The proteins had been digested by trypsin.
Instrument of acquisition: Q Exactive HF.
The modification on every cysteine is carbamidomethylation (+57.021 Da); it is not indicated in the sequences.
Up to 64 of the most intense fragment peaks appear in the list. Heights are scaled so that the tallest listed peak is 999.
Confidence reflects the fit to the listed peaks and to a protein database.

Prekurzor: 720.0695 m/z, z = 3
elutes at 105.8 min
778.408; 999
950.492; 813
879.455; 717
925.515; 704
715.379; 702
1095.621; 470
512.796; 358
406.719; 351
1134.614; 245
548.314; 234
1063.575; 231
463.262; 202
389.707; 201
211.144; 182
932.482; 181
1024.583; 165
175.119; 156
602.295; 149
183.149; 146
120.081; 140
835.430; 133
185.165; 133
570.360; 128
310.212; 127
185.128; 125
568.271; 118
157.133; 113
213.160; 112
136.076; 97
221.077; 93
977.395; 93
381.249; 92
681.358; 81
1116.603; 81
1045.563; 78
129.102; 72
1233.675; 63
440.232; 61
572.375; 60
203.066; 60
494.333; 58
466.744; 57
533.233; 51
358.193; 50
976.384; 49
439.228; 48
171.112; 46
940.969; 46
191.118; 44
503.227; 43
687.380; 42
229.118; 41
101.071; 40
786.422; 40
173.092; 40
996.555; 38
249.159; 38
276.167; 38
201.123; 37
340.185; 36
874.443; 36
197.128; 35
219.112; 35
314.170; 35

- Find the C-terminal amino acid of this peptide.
  R (arginine).

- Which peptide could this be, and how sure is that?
  KCDVVLPLVAIATPIEYTR
Match confidence: almost certain

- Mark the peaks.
  136.076 → imm Y
157.133 → int(AI-CO)
171.112 → int(VA)
173.092 → int(AT)
175.119 → y1
183.149 → int(LP-CO)
185.128 → int(AI)
185.165 → int(VL-CO)
211.144 → int(LP)
213.160 → int(VL)
276.167 → y2
310.212 → int(VLP)
314.170 → int(DVV)
340.185 → int(PIE)
358.193 → b6^2
381.249 → int(PLVA)
389.707 → y6^2
406.719 → b7^2
439.228 → y3
440.232 → y7^2
463.262 → b8^2
466.744 → y8-H2O^2
494.333 → int(PLVAI)
503.227 → b4
512.796 → b9^2
548.314 → b10^2
568.271 → y4
602.295 → b5
681.358 → y5
687.380 → a6
715.379 → b6
778.408 → y6
879.455 → y7
925.515 → b8
932.482 → y8-H2O
950.492 → y8
1024.583 → b9
1045.563 → y9-H2O
1063.575 → y9
1095.621 → b10
1116.603 → y10-H2O
1134.614 → y10
1233.675 → y11

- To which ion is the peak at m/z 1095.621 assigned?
  The peak at m/z 1095.621 comes from b10, that is, the first 10 residues (KCDVVLPLVA), charge 1+.

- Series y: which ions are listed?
  y1, y2, y3, y4, y5, y6, y7, y8, y9, y10 and y11.

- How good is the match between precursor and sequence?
  Expected m/z 720.0695; deviation 0.0 ppm.